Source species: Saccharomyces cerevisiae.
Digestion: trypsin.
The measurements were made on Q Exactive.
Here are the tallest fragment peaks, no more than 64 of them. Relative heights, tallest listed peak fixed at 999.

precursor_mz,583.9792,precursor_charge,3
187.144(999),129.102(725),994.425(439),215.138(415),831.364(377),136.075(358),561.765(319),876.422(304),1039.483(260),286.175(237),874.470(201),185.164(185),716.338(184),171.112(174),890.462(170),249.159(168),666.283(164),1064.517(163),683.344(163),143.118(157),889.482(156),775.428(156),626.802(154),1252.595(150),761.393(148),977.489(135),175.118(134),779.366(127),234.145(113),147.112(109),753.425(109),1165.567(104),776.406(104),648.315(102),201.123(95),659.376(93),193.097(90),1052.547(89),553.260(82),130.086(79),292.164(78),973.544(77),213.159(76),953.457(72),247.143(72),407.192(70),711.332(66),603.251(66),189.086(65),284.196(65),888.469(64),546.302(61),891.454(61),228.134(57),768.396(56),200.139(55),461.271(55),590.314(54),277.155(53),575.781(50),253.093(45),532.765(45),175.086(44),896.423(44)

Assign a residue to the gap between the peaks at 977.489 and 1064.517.
The spacing comes out at 87.028. That corresponds to serine (S), residue mass 87.032.

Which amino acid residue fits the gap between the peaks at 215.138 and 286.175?
That is a gap of 71.037, so it matches alanine (A) (residue mass 71.037).

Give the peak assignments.
- y1+ +K, 147.112
- y2+ +S, 234.145
- y4+ +NL, 461.271
- y5+ +E, 590.314
- y7+ +GK, 775.428
- y8+ +N[Deamidated], 890.462
- y9+ +S, 977.489
- y10+ +S, 1064.517
- y10++, 532.765
- y11+ +T, 1165.567
- y12+ +S, 1252.595
- y12++, 626.802
- y13++ +L, 683.344
- y15++ +AV, 768.396
- b2+ +TL, 215.138
- b3+ +A, 286.175
- y1-H2O+, 129.102
- y1-NH3+, 130.086
- a2+, 187.144
- int(LAV), 284.196

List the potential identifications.
  TLAVLSTSSN[Deamidated]GKENLSK (confidence 0.98)

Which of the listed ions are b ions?
b2 and b3.